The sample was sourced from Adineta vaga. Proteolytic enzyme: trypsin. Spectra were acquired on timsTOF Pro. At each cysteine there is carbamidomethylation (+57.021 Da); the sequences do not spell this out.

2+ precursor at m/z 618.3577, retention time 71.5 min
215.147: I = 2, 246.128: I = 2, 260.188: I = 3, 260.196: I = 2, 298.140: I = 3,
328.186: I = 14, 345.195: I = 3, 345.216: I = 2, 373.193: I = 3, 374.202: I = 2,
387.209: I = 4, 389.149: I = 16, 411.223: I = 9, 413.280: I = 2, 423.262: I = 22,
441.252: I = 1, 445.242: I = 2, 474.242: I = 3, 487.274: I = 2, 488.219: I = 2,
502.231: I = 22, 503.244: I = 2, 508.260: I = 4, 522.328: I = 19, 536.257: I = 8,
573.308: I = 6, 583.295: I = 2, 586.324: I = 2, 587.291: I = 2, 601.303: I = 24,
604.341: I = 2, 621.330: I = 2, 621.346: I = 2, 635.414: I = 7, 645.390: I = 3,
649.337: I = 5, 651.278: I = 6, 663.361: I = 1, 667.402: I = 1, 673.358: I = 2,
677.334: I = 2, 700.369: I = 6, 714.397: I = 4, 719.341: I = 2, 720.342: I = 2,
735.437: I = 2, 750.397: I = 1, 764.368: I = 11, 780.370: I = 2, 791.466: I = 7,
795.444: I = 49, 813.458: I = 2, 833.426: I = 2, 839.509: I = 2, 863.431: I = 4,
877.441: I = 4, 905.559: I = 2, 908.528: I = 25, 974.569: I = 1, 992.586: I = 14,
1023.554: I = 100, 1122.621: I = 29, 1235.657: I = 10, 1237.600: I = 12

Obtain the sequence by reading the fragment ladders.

Charge 2+ and m/z 618.3577 put the neutral mass of the precursor at 1234.701 Da.

y-ion ladder, read starting at the C-terminus, from H2O plus a proton (19.018):
y2 260.196: +241.178 = tentatively K + L/I, order unknown
y3 423.262: +163.066 = Y
y4 522.328: +99.066 = V
y5 635.414: +113.086 = L/I
y6 795.444: +160.030 = C(+57.02)
y7 908.528: +113.084 = L/I
y8 1023.554: +115.026 = D
y9 1122.621: +99.067 = V
The last y ion falls 113.09 short of MH+, which corresponds to L/I

Here is the b series, read from the N-terminus and starting from a proton (1.007):
b ion 328.186: +327.179 = an open gap
b ion 601.303: +273.117 = tentatively C(+57.02) + L/I, or S + W, order unknown
b ion 813.458: +212.155 = tentatively L/I + V, order unknown
From the end of the b ladder to the whole peptide (MH+, less water): 404.24 = an open gap

Result: LVDLCLVY{241.178}, incomplete where a mass is shown. Mass does not tell L from I, so L stands for either.

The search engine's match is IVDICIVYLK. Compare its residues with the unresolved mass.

241.178 Da is LK, whose residues add up to 241.179.
The whole peptide comes to 1234.700 Da, against 1234.701 measured.

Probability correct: 99%
Annotation: {"y(2)": 260.20, "b(3)": 328.19, "internal CIV": 373.19, "internal ICI": 387.21, "internal DIC": 389.15, "y(3)": 423.26, "internal VDIC": 488.22, "internal DICI": 502.23, "y(4)": 522.33, "internal CIVY": 536.26, "a(5)": 573.31, "b(5)-18": 583.30, "b(5)": 601.30, "y(5)": 635.41, "y(6)": 795.44, "b(7)": 813.46, "y(7)": 908.53, "y(8)": 1023.55, "y(9)": 1122.62}